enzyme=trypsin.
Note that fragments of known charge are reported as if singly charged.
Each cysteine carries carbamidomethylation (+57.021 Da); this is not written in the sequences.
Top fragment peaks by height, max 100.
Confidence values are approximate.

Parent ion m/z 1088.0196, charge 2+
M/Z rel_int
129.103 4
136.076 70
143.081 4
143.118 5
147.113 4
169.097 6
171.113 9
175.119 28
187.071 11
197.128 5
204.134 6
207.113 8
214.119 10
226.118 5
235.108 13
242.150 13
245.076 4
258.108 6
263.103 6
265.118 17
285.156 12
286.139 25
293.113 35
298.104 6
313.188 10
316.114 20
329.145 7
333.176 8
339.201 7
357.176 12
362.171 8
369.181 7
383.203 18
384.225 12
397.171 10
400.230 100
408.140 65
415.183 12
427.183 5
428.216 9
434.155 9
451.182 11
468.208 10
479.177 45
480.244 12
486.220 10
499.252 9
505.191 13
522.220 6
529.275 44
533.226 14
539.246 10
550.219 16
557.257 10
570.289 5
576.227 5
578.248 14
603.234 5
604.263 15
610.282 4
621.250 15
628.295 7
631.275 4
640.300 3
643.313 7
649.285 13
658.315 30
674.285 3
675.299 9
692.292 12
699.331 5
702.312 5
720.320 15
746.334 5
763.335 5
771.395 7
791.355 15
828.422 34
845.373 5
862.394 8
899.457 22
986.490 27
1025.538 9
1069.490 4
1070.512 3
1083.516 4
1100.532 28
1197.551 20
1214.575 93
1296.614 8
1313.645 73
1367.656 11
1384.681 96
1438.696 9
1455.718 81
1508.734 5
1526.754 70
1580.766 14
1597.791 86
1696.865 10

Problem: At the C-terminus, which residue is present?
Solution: R (arginine).

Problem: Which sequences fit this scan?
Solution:
1) YEDAVAAAAVNNSAGIEEPQR, probability 99%

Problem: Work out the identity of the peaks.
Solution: 400.230: y3; 1384.681: y13; 1214.575: y11; 1597.791: y16; 1455.718: y14; 1313.645: y12; 136.076: imm Y; 1526.754: y15; 408.140: b3; 479.177: b4; 529.275: y4; 293.113: b2; 828.422: y7; 658.315: y5; 175.119: y1; 1100.532: y10; 986.490: y9; 286.139: internal DAV; 899.457: y8; 316.114: internal EDA; 1197.551: y11-NH3; 383.203: y3-NH3; 265.118: a2; 791.355: b8; 720.320: b7; 1580.766: y16-NH3; 578.248: b5; 649.285: b6; 242.150: internal AVA; 357.176: internal DAVA; 285.156: internal AVN; 415.183: internal EDAV; 1367.656: y13-NH3; 187.071: internal DA; 451.182: a4; 1696.865: y17; 214.119: internal VN; 313.188: internal AVAA; 171.113: internal AV; 1438.696: y14-NH3; 862.394: b9; 1296.614: y12-NH3; 771.395: y6; 298.104: internal EDA-H2O; 143.118: internal AV-CO; 226.118: internal PQ; 702.312: b7-H2O; 1508.734: y15-H2O; 631.275: b6-H2O; 1083.516: y10-NH3; 143.081: internal AA; 245.076: internal ED; 640.300: y5-H2O

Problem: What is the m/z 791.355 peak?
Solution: m/z 791.355, ion b8, the first 8 residues (YEDAVAAA), charge 1+.